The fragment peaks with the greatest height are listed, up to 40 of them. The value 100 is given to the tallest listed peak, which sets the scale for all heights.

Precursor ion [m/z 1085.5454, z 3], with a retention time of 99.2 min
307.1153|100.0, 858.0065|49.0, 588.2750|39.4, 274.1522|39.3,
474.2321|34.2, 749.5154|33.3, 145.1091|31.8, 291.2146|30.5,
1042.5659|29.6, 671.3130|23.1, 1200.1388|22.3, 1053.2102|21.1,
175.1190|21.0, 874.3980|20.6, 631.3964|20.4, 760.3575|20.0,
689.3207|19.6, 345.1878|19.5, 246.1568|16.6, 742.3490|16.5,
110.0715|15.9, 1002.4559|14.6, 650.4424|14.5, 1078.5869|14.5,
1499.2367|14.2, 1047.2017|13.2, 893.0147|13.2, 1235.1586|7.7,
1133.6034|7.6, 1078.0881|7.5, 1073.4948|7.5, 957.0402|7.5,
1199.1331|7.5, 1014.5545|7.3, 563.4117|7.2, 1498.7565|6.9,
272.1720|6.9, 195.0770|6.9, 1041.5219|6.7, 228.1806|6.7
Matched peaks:
291.2146,y1 +K[iTRAQ4plex]
563.4117,y2 +K[iTRAQ4plex]
650.4424,y3 +S
749.5154,y4 +V
631.3964,y8 2+
858.0065,y12 2+
274.1522,b1 +[iTRAQ4plex]-E
345.1878,b2 +A
474.2321,b3 +E
588.2750,b4 +N
689.3207,b5 +T
760.3575,b6 +A
874.3980,b7 +N
1002.4559,b8 +Q
1073.4948,b9 +A
957.0402,y14-H3PO4 2+
1042.5659,y16-H3PO4 2+
1078.0881,y17-H3PO4 2+
1199.1331,y19-H3PO4 2+
671.3130,b5-H2O
742.3490,b6-H2O
246.1568,a1
145.1091,intact tag
1078.5869,y17-H3PO4 2+ iso1
Peptide: [iTRAQ4plex]-EAENTANQAGNES[Phospho]PVQELRQDVSK[iTRAQ4plex]K[iTRAQ4plex] (very high, 99%)
Calculated monoisotopic mass: 3253.5941 Da
Precursor mass error: +6.2 ppm
Explained intensity: 65%
Bonds covered: 15 of 24
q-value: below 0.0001
Protein match: WD repeat-containing protein 44 (Wdr44, Q6NVE8)
Position in protein: 38-62
Taxon: Mus musculus
Residues whose order the peaks leave open: G10-S13, P14-E17, L18-D21

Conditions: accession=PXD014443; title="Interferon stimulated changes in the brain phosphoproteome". Biological source: Mus musculus. The sample: material: primary astrocytes; extract: singly phosphorylated peptides; fraction: 2. Enzyme used for proteolysis: trypsin. Tandem mass spectra were obtained on Q Exactive.